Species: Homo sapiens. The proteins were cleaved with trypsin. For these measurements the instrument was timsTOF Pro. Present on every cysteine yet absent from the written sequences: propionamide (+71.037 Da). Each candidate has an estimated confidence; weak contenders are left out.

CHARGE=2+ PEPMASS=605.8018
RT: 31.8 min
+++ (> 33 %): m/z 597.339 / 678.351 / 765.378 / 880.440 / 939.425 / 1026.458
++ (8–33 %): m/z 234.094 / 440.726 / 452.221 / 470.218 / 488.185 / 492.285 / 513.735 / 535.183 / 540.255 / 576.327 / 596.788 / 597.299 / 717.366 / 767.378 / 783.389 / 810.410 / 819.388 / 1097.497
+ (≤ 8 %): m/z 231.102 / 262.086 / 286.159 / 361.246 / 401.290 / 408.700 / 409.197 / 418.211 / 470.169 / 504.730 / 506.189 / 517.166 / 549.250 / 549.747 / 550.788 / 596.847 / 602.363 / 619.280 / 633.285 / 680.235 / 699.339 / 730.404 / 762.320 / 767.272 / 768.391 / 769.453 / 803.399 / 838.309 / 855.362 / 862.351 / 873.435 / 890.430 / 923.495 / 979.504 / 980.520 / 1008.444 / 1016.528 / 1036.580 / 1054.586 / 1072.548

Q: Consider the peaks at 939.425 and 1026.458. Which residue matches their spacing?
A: The step is 87.033; serine (S) has residue mass 87.032 and matches it.

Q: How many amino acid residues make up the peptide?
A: 11 amino acid residues.

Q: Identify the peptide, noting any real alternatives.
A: LASCSADMTIK [near certain, 99%]

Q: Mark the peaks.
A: internal SC 262.09, y3 361.25, y8++ 470.22, y4 492.29, y9-H2O++ 504.73, y9++ 513.74, y10-H2O++ 540.26, y10++ 549.25, y10++ isotope 549.75, prec-H2O++ 596.79, y6 678.35, y7 765.38, y8 939.43, y9-H2O 1008.44, y9 1026.46, y10 1097.50

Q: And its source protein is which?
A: Platelet-activating factor acetylhydrolase IB subunit beta (PAFAH1B1, P43034), residues 165 to 175.

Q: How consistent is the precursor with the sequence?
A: Taking 605.7939 as the calculated m/z, the error equals +13.0 ppm.

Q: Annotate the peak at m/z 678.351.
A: The ion y6 accounts for m/z 678.351: the last 6 residues (ADMTIK), charge 1+.